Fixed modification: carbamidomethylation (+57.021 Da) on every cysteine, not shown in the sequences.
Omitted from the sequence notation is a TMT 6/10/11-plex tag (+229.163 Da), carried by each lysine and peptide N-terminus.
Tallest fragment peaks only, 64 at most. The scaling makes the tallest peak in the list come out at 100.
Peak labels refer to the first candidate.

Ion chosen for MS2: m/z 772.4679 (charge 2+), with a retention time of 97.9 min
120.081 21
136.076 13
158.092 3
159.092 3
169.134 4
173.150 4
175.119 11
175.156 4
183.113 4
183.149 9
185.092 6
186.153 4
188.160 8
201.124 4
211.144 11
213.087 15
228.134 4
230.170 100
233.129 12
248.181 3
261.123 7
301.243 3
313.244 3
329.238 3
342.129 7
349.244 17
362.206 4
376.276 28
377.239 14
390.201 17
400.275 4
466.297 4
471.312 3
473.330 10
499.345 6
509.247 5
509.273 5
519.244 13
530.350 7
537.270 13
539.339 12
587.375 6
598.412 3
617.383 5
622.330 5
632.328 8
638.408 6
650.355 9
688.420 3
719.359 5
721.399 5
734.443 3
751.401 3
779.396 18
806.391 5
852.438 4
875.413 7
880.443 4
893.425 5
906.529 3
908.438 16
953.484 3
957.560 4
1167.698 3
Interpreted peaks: 120.081 (immonium F); 136.076 (immonium Y); 230.170 (intact tag); 349.244 (a1); 362.206 (internal-LFT); 376.276 (y1); 377.239 (b1); 539.339 (y2); 587.375 (b3); 638.408 (y3); 734.443 (b4); 906.529 (b6); 957.560 (y6); 1167.698 (y8)
Candidate peptides:
  FPLFTAVYK (0.99)
Formula: C72[13C]8H120N12[15N]2O16; Explained intensity: 42%; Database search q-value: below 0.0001; Source protein: Glycerol-3-phosphate dehydrogenase [NAD(+)], cytoplasmic (Gpd1, P13707); Organism: Mus musculus; Order not shown by the fragments: P2-L3, T5-A6
Likely co-fragmented peptide: CFIEEIPDETMVIGNYR [z=3] - 175.119 (y1); 509.247 (y4); 537.270 (b2); 622.330 (y5); 650.355 (b3); 721.399 (y6); 779.396 (b4); 852.438 (y7); 908.438 (b5); 953.484 (y8)

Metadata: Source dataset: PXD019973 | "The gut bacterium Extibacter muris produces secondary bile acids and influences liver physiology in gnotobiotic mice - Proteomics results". The sample analysed here came from Mus musculus. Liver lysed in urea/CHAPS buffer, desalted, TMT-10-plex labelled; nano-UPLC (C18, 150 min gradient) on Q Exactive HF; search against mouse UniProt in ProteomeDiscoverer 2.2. Sample conditions: material: liver. Digest: trypsin. MS instrument: Q Exactive HF.